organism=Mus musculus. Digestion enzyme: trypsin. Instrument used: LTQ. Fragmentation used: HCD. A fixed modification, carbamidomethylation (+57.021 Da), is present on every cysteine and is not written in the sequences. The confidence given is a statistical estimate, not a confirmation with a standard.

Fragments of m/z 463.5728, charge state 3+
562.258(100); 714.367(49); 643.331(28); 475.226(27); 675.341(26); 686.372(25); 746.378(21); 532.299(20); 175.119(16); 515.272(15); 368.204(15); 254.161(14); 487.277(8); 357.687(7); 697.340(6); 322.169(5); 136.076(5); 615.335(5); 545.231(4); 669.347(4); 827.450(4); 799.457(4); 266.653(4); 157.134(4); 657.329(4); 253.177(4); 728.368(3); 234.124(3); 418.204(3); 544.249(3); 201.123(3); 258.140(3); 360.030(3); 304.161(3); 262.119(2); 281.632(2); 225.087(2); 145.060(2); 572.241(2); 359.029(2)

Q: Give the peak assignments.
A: 175.12 y1 +R; 304.16 y2 +E; 418.20 y3 +N; 475.23 y4 +G; 562.26 y5 +S; 281.63 y5++; 675.34 y6 +L; 746.38 y7 +A; 254.16 b2 +RP; 368.20 b3 +N; 515.27 b4 +F; 258.14 b4++; 643.33 b5 +Q; 322.17 b5++; 714.37 b6 +A; 357.69 b6++; 827.45 b7 +L; 544.25 y5-H2O; 545.23 y5-NH3; 657.33 y6-H2O; 728.37 y7-H2O; 697.34 b6-NH3; 487.28 a4; 615.34 a5; 686.37 a6; 799.46 a7; 145.06 internal SG; 201.12 internal LS; 234.12 internal NF-CO; 262.12 internal NF

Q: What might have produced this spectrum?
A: RPNFQALSGNER - confident, 99%